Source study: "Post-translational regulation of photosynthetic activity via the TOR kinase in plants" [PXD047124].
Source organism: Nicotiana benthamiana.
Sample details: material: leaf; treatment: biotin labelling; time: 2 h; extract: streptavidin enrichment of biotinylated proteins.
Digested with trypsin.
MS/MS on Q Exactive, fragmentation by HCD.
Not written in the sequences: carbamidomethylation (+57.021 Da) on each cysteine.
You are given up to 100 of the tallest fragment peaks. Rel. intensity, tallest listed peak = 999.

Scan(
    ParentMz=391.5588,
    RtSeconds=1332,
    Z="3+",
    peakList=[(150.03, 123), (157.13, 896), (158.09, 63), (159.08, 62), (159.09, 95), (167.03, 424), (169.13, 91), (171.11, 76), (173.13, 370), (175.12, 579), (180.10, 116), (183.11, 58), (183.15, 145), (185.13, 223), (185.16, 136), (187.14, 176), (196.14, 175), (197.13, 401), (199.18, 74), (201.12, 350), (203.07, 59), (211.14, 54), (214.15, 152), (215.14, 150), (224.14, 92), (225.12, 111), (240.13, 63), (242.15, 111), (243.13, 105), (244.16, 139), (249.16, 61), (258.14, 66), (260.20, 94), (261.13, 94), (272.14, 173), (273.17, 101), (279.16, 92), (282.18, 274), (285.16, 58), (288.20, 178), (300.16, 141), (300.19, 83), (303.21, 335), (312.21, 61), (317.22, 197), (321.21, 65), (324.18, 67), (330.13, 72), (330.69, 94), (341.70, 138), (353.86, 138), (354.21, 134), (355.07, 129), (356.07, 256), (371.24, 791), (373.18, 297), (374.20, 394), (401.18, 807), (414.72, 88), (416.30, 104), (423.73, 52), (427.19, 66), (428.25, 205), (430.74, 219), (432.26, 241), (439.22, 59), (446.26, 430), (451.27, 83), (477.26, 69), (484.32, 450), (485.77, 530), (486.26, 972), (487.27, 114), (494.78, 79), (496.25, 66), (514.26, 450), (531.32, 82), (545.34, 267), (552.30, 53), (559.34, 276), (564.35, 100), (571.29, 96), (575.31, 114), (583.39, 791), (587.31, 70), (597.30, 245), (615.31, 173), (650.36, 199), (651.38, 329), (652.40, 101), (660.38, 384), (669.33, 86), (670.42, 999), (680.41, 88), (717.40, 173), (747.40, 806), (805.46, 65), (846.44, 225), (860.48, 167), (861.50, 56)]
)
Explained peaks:
a2 157.13
y1-17 158.09
y1 175.12
b2 185.13
y4^2 273.17
y2 303.21
y5^2 330.69
y6^2 374.20
y7^2 430.74
y3 432.26
y8-18^2 485.77
y8-17^2 486.26
y8^2 494.78
y4 545.34
y6 747.40
y7 860.48
Ranking:
- ALQLSDLEKR, probability 99%
Theoretical neutral mass: 1171.6561 Da
Share of listed intensity explained: 28%
Bonds covered: 8 of 9
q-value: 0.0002
Observed mass: 1171.655 Da
Order not shown by the fragments: A1-L2